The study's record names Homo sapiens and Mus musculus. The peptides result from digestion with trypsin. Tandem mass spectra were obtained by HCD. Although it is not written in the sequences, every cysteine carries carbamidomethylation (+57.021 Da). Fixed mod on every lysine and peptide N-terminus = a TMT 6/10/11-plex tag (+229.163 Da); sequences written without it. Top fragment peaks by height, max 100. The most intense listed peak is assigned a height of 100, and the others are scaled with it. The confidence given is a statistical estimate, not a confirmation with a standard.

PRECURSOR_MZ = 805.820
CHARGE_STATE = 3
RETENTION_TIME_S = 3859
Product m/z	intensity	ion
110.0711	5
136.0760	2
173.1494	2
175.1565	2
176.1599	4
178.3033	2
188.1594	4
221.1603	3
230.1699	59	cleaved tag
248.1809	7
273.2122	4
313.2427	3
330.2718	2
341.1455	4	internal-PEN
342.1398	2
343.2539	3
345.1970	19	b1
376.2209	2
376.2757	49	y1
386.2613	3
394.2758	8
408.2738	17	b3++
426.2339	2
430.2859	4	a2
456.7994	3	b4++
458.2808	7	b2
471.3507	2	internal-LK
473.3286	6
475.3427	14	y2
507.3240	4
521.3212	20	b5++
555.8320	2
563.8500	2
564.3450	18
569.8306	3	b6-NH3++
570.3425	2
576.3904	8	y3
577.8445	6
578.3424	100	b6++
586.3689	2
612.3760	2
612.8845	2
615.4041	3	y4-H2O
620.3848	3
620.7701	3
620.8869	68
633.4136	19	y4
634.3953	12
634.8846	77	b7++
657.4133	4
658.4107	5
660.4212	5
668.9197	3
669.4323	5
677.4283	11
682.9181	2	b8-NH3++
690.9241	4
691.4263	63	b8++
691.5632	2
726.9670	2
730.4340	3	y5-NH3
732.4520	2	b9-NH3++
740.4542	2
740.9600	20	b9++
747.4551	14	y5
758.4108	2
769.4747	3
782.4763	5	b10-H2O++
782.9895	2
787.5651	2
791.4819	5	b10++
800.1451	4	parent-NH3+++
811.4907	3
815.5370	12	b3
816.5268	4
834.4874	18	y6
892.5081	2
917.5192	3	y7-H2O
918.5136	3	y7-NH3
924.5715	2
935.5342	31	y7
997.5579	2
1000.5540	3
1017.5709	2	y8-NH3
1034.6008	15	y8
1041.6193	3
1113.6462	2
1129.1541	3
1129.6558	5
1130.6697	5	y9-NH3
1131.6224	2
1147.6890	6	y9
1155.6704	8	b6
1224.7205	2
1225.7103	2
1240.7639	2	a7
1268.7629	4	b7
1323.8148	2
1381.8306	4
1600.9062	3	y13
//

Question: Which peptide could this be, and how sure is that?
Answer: DLKPENILVTSNGTVK 0.99

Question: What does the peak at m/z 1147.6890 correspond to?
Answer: m/z 1147.6890 represents y9, namely the last 9 residues (LVTSNGTVK), charge 1+.